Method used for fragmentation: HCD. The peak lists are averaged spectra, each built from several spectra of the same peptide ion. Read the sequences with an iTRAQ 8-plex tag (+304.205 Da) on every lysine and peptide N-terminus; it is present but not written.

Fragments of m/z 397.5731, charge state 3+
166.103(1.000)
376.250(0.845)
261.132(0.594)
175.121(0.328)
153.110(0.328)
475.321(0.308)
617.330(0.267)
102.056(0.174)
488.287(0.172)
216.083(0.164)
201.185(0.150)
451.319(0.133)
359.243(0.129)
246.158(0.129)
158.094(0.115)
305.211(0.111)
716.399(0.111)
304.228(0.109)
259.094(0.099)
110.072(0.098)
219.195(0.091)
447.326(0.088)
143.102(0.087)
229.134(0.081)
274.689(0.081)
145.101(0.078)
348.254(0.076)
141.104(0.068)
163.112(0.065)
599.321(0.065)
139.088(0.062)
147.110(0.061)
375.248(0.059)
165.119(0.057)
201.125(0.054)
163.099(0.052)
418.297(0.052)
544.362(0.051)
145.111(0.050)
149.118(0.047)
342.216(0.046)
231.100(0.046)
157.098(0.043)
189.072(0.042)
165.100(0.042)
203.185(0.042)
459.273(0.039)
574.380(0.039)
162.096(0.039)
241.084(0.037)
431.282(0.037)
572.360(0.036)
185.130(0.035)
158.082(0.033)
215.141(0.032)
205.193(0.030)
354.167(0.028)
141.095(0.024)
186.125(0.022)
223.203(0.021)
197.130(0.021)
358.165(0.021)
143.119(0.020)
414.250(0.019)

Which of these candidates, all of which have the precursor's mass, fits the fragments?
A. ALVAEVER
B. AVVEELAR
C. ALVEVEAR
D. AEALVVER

B. The b and y ion matches total 2 for A, 8 for B, 3 for C and 2 for D.

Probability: 99%
Peak identities: 376.25 b1, 175.12 y1, 475.32 b2, 617.33 y5, 102.06 imm. E, 488.29 y4, 359.24 y3, 246.16 y2, 158.09 y1-NH3, 305.21 tag ion, 716.40 y6, 447.33 a2, 229.13 y2-NH3, 348.25 a1, 599.32 y5-H2O, 342.22 y3-NH3, 358.17 internal-VEE